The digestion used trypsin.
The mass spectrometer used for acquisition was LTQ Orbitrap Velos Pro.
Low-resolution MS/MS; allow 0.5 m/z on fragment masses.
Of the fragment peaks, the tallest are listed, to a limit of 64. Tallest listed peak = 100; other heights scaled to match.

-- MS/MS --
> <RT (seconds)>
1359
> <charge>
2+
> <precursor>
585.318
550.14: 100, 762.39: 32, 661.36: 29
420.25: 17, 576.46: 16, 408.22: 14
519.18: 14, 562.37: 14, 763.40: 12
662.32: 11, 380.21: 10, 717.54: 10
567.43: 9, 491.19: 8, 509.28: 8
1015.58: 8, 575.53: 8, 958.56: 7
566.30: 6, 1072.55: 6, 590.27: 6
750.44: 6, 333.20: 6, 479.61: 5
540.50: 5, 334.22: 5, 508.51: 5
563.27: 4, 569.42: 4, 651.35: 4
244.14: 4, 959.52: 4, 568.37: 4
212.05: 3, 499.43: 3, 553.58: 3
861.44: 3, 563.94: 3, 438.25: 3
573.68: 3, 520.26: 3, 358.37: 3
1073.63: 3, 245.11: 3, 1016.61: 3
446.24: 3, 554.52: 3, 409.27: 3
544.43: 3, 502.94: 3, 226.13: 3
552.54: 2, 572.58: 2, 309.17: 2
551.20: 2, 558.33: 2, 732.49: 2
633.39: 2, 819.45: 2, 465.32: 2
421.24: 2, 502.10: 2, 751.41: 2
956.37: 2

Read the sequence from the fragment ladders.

Converting the precursor at m/z 585.318 (2+) to neutral mass gives 1168.621 Da.

y series, read from the C-terminus, starting from water plus a proton (19.018):
y 333.20: +314.18 = possibly K/Q + W (order not shown)
y 420.25: +87.05 = S
y 519.18: +98.93 = V
y 590.27: +71.09 = A
y 661.36: +71.09 = A
y 762.39: +101.03 = T
y 861.44: +99.05 = V
y 958.56: +97.12 = P
y 1015.58: +57.02 = G
y 1072.55: +56.97 = G
The whole peptide (MH+) lies 97.08 above the last y ion, matching P

b series, N-terminal end first, starting from the mass of a proton (1.007):
b 212.05: +211.04 = possibly N + P (order not shown)
b 309.17: +97.12 = P
b 408.22: +99.05 = V
b 509.28: +101.06 = T
b 651.35: +142.07 = a gap consistent with A + A
b 750.44: +99.09 = V

Partial sequence: PGGPVTAAVS[314.18 Da].

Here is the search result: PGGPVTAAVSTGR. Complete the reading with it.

TGR weighs 314.170, for the gap of 314.18.
Total: 1168.620 Da calculated, 1168.621 Da from the precursor.

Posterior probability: 0.99
Peak identities:
m/z 212.05: b3
m/z 309.17: b4
m/z 333.20: y3
m/z 380.21: a5
m/z 408.22: b5
m/z 409.27: b5 iso1
m/z 420.25: y4
m/z 421.24: y4 iso1
m/z 491.19: b6-H2O
m/z 509.28: b6
m/z 519.18: y5
m/z 520.26: y5 iso1
m/z 562.37: b7-H2O
m/z 563.27: b7-H2O iso1
m/z 576.46: precursor-H2O 2+
m/z 590.27: y6
m/z 633.39: b8-H2O
m/z 651.35: b8
m/z 661.36: y7
m/z 662.32: y7 iso1
m/z 732.49: b9-H2O
m/z 750.44: b9
m/z 751.41: b9 iso1
m/z 762.39: y8
m/z 763.40: y8 iso1
m/z 819.45: b10-H2O
m/z 861.44: y9
m/z 958.56: y10
m/z 959.52: y10 iso1
m/z 1015.58: y11
m/z 1016.61: y11 iso1
m/z 1072.55: y12
m/z 1073.63: y12 iso1